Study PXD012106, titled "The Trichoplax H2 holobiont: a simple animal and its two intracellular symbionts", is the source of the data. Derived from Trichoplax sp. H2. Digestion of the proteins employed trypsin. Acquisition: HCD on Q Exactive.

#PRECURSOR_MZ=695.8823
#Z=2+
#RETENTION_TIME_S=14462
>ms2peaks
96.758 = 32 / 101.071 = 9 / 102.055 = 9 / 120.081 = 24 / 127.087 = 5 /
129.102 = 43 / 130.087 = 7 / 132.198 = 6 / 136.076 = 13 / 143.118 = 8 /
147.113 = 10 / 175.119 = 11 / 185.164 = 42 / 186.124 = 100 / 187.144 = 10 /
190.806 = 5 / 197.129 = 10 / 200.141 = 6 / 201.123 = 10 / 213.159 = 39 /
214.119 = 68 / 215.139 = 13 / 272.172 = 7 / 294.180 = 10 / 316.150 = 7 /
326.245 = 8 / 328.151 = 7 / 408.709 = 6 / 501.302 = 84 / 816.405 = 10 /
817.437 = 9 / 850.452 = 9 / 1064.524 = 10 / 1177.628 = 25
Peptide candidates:
- NVVDLSYVPGISK 0.90
Modified residues: none
Calculated monoisotopic mass: 1389.7504 Da
Intensity explained: 57%
Protein: Vacuolar protein sorting-associated protein 45 (TRIADDRAFT_22566, B3RRU0)
Fragment annotation: 186.124 is a2, 501.302 is y5, 214.119 is b2, 129.102 is y1-H2O, 1177.628 is y11, 136.076 is Y immonium, 147.113 is y1, 201.123 is internal-LS, 197.129 is internal-VP, 850.452 is y8, 316.150 is internal-DLS, 130.087 is y1-NH3